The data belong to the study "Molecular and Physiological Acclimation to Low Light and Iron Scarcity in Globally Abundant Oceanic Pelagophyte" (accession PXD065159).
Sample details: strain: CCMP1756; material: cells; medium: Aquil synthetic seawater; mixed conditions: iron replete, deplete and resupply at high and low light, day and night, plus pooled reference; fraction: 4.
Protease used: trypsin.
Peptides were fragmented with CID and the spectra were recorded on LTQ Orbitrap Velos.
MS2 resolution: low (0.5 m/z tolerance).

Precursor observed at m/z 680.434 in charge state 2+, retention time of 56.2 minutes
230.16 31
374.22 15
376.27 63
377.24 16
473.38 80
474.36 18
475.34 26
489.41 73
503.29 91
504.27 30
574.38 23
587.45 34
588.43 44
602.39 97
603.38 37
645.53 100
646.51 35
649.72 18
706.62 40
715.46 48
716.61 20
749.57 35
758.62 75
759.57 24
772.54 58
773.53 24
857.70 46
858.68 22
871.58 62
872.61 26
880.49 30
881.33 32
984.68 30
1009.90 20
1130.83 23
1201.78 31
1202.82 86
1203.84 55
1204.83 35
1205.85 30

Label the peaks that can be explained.
376.27: y1 +K[TMT6plex] | 489.41: y2 +L | 588.43: y3 +V | 645.53: y4 +G | 758.62: y5 +L | 857.70: y6 +V | 374.22: b2 +[TMT6plex]-GS | 503.29: b3 +E | 602.39: b4 +V | 715.46: b5 +L | 772.54: b6 +G | 871.58: b7 +V | 984.68: b8 +L | 475.34: a3 | 574.38: a4 | 377.24: y1 iso1 | 504.27: b3 iso1 | 603.38: b4 iso1 | 646.51: y4 iso1 | 716.61: b5 iso1 | 759.57: y5 iso1 | 773.53: b6 iso1 | 858.68: y6 iso1 | 872.61: b7 iso1

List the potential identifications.
1. [TMT6plex]-GSEVLGVLK[TMT6plex] - 0.99

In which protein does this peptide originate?
histidine kinase (PCAL00307_LOCUS1570, A0A7S4E2D3), residues 697 to 705.